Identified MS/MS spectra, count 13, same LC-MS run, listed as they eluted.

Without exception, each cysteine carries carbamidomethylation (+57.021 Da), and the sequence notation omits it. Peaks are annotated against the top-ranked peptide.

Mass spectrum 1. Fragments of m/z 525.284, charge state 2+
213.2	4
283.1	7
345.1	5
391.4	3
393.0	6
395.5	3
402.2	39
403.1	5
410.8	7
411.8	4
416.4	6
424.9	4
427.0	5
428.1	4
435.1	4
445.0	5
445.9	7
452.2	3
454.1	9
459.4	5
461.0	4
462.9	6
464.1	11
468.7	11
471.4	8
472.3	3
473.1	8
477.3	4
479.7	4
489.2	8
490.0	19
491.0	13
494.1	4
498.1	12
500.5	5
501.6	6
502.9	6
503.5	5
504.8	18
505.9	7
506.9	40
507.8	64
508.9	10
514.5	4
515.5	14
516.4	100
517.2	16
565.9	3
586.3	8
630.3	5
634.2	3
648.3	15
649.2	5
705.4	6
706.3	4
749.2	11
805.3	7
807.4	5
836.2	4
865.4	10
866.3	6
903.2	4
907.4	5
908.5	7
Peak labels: {"345.1": "y3", "402.2": "y4", "515.5": "y5", "586.3": "y6", "749.2": "y7", "454.1": "y9²⁺", "490.0": "y10²⁺", "464.1": "b5", "648.3": "b7", "705.4": "b8", "283.1": "b4-H2O", "630.3": "b7-H2O", "516.4": "p-H2O²⁺", "403.1": "y4+i", "649.2": "b7+i"}
Peptide candidates:
* AASAYAIGPTK (99%)
Elemental formula: C47H76N12O15; Calculated mass: 1048.5553 Da; Order taken from the database: S3-A4, P9-K11

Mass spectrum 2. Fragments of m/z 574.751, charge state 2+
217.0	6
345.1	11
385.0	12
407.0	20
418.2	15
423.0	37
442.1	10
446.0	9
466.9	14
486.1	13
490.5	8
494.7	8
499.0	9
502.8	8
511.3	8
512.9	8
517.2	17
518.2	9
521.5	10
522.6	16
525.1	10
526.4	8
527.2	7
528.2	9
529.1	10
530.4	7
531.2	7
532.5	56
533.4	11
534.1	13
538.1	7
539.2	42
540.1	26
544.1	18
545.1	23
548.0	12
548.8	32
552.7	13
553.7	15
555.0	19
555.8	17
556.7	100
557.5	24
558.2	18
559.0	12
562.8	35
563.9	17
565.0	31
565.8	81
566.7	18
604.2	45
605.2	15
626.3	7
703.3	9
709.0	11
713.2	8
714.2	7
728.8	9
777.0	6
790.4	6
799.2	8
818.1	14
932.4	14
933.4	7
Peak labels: {"418.2": "y3", "604.2": "y4", "703.3": "y5", "932.4": "y7", "466.9": "y7²⁺", "217.0": "b2", "446.0": "b4", "545.1": "b5", "528.2": "b5-NH3", "713.2": "b6-H2O", "517.2": "y8²⁺ or a5", "565.8": "p-H2O²⁺", "605.2": "y4+i", "933.4": "y7+i"}
Peptide candidates:
* DTNDVWNER (99%)
Elemental formula: C47H69N15O19; Calculated mass: 1147.4894 Da; Order taken from the database: D1-T2, N3-D4, N7-R9

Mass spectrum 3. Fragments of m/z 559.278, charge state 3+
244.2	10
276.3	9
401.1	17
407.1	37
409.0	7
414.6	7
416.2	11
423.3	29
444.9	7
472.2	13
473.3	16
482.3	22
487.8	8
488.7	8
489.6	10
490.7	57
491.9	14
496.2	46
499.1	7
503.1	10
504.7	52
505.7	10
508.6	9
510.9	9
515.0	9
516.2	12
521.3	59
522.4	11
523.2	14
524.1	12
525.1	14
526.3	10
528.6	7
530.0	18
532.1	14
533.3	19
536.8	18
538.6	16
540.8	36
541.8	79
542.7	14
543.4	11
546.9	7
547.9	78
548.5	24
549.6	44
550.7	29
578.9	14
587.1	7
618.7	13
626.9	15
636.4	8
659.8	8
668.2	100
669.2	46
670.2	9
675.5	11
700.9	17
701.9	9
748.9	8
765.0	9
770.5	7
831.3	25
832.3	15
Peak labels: {"407.1": "y3", "521.3": "y4", "831.3": "y6", "416.2": "y6²⁺", "473.3": "y7²⁺", "587.1": "y9²⁺", "700.9": "y11²⁺", "765.0": "y12²⁺", "423.3": "b7²⁺", "487.8": "b8-H2O²⁺", "503.1": "b4 or y4-H2O", "522.4": "y4+i", "832.3": "y6+i"}
Peptide candidates:
* FKNINNNFYNPYK (90%)
* FKNINNNYFNPYK (5%)
Two adjacent residues could be the other way round.
Elemental formula: C79H110N20O21; Calculated mass: 1674.8154 Da; Order taken from the database: N3-I4, F8-Y9, P11-K13

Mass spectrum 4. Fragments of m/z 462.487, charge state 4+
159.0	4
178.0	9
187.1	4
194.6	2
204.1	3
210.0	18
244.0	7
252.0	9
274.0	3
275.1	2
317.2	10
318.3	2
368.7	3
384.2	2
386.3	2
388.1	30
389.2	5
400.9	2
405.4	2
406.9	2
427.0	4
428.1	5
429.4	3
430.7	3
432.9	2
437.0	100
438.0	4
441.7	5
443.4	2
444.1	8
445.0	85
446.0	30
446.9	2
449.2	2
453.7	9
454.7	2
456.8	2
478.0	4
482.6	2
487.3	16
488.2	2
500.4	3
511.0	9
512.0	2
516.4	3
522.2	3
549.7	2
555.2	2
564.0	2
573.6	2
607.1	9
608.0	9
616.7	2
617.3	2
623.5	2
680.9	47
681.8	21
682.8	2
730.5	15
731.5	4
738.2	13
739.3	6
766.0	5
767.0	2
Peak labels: {"204.1": "y2", "317.2": "y3", "388.1": "y4", "487.3": "y5", "607.1": "b12²⁺", "680.9": "b13²⁺", "730.5": "b14²⁺", "766.0": "b15²⁺", "511.0": "b15³⁺", "187.1": "y2-NH3", "389.2": "y4+i", "488.2": "y5+i"}
Peptide candidates:
* TKGWAASHEMGGFVAIGK (90%)
Elemental formula: C83H127N23O23S; Calculated mass: 1845.9196 Da; Order taken from the database: T1-G12, G17-K18

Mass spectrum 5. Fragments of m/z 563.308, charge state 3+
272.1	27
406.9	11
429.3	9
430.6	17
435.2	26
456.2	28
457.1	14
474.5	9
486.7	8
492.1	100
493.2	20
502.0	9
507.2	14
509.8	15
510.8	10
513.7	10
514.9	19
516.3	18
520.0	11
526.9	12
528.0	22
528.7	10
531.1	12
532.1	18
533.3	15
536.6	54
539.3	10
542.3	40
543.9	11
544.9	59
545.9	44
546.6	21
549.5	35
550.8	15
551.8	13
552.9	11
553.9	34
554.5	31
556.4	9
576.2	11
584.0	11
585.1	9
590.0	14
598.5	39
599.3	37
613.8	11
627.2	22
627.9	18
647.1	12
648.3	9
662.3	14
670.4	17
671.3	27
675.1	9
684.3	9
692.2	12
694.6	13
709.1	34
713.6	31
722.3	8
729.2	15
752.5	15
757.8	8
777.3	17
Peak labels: {"272.1": "y2", "435.2": "y3", "492.1": "y4", "662.3": "y6", "777.3": "y7", "474.5": "y9²⁺", "694.6": "y13²⁺", "406.9": "b8²⁺", "456.2": "b9²⁺", "513.7": "b10²⁺", "598.5": "b12²⁺", "709.1": "b14²⁺", "757.8": "b15²⁺", "493.2": "y4+i"}
Peptide candidates:
* SRGVIDIAVDVAGYPR (99%)
Elemental formula: C74H122N22O23; Calculated mass: 1686.9053 Da; Order taken from the database: S1-G3, V4-I7, V11-A12

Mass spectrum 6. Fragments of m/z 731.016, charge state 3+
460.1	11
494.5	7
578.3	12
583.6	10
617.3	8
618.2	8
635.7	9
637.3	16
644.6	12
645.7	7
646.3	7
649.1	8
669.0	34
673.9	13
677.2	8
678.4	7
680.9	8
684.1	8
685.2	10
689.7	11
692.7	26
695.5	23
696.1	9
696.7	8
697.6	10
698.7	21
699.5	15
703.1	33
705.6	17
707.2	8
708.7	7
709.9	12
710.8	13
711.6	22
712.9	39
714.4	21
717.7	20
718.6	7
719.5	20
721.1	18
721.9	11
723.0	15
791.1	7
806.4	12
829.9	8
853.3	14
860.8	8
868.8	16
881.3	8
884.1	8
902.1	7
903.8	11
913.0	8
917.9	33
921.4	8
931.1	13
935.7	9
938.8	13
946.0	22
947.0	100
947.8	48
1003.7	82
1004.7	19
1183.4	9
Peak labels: {"646.3": "y5", "806.4": "y6", "921.4": "y7", "1183.4": "y9", "947.0": "y15²⁺", "1003.7": "y16²⁺", "578.3": "b10²⁺", "635.7": "b11²⁺", "829.9": "b14²⁺"}
Peptide candidates:
* NAINDRPLNFDDCITWAR (99%)
Elemental formula: C94H143N29O30S; Calculated mass: 2190.0276 Da; Order taken from the database: N1-A2, N4-N9, T15-R18

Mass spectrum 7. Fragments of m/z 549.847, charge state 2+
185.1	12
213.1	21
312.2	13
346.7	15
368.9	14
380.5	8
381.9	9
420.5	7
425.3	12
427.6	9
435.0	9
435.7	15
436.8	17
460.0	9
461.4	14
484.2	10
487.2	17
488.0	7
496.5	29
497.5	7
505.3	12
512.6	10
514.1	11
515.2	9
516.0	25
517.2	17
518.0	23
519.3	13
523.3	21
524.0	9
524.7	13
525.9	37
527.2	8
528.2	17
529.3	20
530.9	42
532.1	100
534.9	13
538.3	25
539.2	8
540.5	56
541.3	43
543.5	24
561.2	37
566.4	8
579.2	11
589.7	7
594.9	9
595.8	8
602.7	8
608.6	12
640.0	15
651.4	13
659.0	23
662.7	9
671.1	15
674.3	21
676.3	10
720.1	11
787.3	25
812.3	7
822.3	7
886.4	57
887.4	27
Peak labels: {"561.2": "y5", "674.3": "y6", "787.3": "y7", "886.4": "y8", "213.1": "b2", "312.2": "b3", "425.3": "b4", "538.3": "b5", "185.1": "a2", "540.5": "p-H2O²⁺", "539.2": "b5+i", "887.4": "y8+i"}
Peptide candidates:
* IVVLLTDGIR (98%)
Elemental formula: C50H91N13O14; Calculated mass: 1097.6808 Da; Order taken from the database: I1-V2, T6-R10

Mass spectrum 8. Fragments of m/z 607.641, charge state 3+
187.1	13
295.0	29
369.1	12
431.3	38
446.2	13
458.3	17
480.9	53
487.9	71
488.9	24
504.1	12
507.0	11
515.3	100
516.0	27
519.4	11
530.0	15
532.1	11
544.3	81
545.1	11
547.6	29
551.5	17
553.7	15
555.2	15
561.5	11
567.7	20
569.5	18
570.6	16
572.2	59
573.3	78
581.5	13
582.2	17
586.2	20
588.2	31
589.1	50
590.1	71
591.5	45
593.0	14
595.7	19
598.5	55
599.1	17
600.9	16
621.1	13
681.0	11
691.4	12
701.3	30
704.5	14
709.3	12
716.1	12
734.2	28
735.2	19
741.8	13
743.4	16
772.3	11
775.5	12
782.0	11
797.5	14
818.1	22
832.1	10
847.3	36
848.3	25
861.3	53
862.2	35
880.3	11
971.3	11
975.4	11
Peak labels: {"572.2": "y5", "701.3": "y6", "861.3": "y7", "431.3": "y7²⁺", "487.9": "y8²⁺", "544.3": "y9²⁺", "600.9": "y10²⁺", "818.1": "y14²⁺", "187.1": "b2", "621.1": "b6", "734.2": "b7", "847.3": "b8", "480.9": "b9²⁺", "555.2": "y5-NH3", "532.1": "b5-H2O", "848.3": "b8+i", "862.2": "y7+i"}
Peptide candidates:
* GESFEALILCEPQSLK (90%)
Elemental formula: C80H129N19O27S; Calculated mass: 1819.9026 Da; Order taken from the database: G1-E2, S3-A6, P12-K16

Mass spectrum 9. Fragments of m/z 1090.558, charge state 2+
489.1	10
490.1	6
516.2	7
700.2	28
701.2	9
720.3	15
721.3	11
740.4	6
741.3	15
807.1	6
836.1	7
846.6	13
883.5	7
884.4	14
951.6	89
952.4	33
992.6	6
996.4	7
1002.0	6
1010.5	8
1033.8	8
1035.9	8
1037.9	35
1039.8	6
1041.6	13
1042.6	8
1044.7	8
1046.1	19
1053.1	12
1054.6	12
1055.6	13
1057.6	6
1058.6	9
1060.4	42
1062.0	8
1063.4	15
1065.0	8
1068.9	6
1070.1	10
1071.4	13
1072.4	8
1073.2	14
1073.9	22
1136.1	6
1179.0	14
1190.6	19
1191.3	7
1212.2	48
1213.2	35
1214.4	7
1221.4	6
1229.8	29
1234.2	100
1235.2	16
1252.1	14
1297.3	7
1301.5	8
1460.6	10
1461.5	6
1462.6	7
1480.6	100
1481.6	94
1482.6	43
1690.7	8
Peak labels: {"720.3": "y6", "883.5": "y7", "996.4": "y8", "1480.6": "y13", "741.3": "y13²⁺", "1690.7": "y15", "951.6": "y17²⁺", "700.2": "b6", "1297.3": "b12", "1460.6": "b13", "1462.6": "y13-H2O", "701.2": "b6+i", "1461.5": "b13+i", "1481.6": "y13+i"}
Peptide candidates:
* YDPNPIPGLCGLYPLYLSK (90%)
Elemental formula: C103H154N22O28S; Calculated mass: 2179.1024 Da; Order taken from the database: Y1-D2, P3-N4, P5-I6, P7-G11, P14-K19

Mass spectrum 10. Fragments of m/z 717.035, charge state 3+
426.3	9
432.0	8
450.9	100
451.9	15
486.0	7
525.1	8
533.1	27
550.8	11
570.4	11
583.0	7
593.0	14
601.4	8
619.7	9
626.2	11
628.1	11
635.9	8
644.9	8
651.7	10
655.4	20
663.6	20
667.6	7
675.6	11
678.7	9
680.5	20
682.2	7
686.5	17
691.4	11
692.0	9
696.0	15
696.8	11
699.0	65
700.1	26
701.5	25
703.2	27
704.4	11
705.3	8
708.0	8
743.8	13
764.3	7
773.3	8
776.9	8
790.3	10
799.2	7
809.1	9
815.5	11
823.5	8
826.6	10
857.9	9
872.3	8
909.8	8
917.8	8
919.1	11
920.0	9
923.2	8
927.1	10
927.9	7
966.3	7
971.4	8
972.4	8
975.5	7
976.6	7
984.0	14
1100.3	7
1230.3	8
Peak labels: {"432.0": "y3", "533.1": "y4", "703.2": "y6", "790.3": "y7", "525.1": "y9²⁺", "919.1": "y16²⁺", "975.5": "y17²⁺", "426.3": "b4", "626.2": "b6", "872.3": "b8", "971.4": "b9", "1100.3": "b10", "550.8": "b10²⁺", "809.1": "b15²⁺", "923.2": "b17²⁺", "704.4": "y6+i"}
Peptide candidates:
* AQLLAEFVVEQMSGLTQER (99%)
Elemental formula: C93H153N25O31S; Calculated mass: 2148.0885 Da; Order taken from the database: A1-Q2, A5-E6, F7-V8, Q11-M12, G14-L15, E18-R19

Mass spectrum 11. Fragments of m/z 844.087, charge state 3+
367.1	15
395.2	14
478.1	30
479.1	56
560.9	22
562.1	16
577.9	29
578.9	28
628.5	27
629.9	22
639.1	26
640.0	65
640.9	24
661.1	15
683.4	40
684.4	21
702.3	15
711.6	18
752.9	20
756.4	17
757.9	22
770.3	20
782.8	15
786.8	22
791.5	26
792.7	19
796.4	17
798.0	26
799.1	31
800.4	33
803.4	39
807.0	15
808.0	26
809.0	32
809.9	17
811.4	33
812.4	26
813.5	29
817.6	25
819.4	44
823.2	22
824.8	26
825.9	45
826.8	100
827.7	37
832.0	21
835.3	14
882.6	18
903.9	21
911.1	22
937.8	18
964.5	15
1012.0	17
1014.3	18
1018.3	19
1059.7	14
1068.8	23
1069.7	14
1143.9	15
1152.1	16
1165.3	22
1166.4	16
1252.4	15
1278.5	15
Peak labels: {"395.2": "y3", "811.4": "y7", "1278.5": "y11", "640.0": "y11²⁺", "683.4": "y12²⁺", "1014.3": "y18²⁺", "1152.1": "y20²⁺", "1018.3": "b9", "911.1": "b16²⁺", "1012.0": "b18²⁺", "1068.8": "b19²⁺", "1059.7": "b19-H2O²⁺"}
Peptide candidates:
* INYLGEDNVFSPEQITAMLFTK (90%)
Elemental formula: C115H176N26O36S; Calculated mass: 2529.2461 Da; Order taken from the database: I1-N2, Y3-L4, G5-V9, P12-I15, A17-M18, F20-K22

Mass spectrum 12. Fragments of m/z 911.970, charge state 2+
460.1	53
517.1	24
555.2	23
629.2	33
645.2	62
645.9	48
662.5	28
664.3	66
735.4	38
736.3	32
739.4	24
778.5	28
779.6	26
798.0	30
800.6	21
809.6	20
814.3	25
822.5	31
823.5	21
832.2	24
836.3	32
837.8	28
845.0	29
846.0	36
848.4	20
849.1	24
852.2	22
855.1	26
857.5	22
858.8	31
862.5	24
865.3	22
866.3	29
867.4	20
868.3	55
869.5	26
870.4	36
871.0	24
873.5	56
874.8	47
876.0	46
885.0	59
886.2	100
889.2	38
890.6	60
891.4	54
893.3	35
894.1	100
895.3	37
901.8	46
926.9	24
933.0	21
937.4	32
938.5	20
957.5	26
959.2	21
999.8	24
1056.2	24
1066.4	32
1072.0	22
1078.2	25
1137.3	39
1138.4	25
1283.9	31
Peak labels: {"460.1": "y4", "517.1": "y5", "664.3": "y6", "735.4": "y7", "866.3": "y8", "937.4": "y9", "1066.4": "y10", "1137.3": "y11", "886.2": "b8", "957.5": "b9", "848.4": "y8-H2O", "555.2": "b5-H2O", "867.4": "y8+i", "938.5": "y9+i", "1138.4": "y11+i"}
Peptide candidates:
* TVDWALAEAMAFGSLLK (99%)
Elemental formula: C84H131N19O24S; Calculated mass: 1821.9335 Da; Order taken from the database: T1-L6, S14-K17

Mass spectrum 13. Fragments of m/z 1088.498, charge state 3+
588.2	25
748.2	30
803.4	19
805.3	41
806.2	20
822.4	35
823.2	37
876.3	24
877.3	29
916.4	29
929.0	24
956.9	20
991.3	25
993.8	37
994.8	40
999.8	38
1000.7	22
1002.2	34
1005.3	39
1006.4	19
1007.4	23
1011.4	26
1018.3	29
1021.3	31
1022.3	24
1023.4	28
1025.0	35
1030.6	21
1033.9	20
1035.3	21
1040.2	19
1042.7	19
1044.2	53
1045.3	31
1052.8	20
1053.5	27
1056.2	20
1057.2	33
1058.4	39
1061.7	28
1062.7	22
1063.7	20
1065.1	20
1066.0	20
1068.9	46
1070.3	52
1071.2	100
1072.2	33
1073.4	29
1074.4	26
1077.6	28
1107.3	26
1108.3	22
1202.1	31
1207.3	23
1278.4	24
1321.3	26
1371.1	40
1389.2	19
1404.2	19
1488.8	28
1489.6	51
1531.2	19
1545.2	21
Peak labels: {"588.2": "y4", "748.2": "y5", "876.3": "y6", "1005.3": "y7", "993.8": "y15²⁺", "1107.3": "b9", "916.4": "b15²⁺", "1073.4": "b18²⁺", "1488.8": "b24²⁺", "1545.2": "b25²⁺", "1006.4": "y7+i", "1108.3": "b9+i"}
Peptide candidates:
* LEEAYCNNIGIEFMFINSLEQCNWIR (90%)
Elemental formula: C144H215N37O44S3; Calculated mass: 3262.4886 Da; Order taken from the database: L1-I9, G10-I11, E12-F15, I16-S18, N23-W24

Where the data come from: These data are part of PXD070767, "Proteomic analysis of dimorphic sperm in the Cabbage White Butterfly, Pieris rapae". Biological source: Pieris rapae rapae. The study characterizes the sperm proteome of the Cabbage White butterfly, comparing fertilizing eupyrene sperm with anucleate apyrene sperm. Sperm morphs were separated by panning from wild-caught adult males, pooled three males per biological replicate (six per morph), and analyzed label-free with technical replicates. Sample details: health: wild-caught adult male. The proteins were cleaved with trypsin. The instrument in this experiment was Orbitrap Fusion Lumos; ions were fragmented by CID. MS2 resolution: low (0.5 m/z tolerance).